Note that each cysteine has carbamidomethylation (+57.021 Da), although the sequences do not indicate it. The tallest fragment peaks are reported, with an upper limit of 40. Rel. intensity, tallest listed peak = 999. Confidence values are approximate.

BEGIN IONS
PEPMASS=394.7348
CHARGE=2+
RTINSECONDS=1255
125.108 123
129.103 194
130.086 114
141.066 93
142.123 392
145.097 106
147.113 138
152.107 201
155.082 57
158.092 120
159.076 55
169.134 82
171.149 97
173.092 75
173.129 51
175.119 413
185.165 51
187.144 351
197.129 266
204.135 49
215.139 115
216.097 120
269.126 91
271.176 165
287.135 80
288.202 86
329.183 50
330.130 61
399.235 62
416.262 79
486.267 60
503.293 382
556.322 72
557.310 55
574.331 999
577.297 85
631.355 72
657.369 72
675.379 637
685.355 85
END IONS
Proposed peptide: LTASQIR (0.99)
Precursor error: -0.2 ppm | From protein: GTPase Der (der, B4EZS9) | Location: 477-483 | Taxon: Proteus mirabilis | Neutral mass: 787.455 Da | Order not shown by the fragments: none
Peak assignments:
int(AS-H2O): 141.066
int(TA-CO): 145.097
int(TA-H2O): 155.082
y1-NH3: 158.092
int(AS): 159.076
int(TA): 173.092
y1: 175.119
a2: 187.144
b2-H2O: 197.129
b2: 215.139
int(SQ): 216.097
int(ASQ-H2O): 269.126
y2-NH3: 271.176
int(ASQ): 287.135
y2: 288.202
int(SQI): 329.183
y3-NH3: 399.235
y3: 416.262
y4-NH3: 486.267
y4: 503.293
y5-H2O: 556.322
y5: 574.331
y6-H2O: 657.369
y6: 675.379

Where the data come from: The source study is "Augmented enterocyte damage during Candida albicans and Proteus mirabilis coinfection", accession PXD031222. Species listed for the study: Candida albicans and Proteus mirabilis HI4320. Conditions of this sample: strain: HI4320; medium: KBM cell culture medium; treatment: none (unconditioned medium); time: 5 h. Digested with trypsin. Tandem mass spectra were obtained on Q Exactive HF.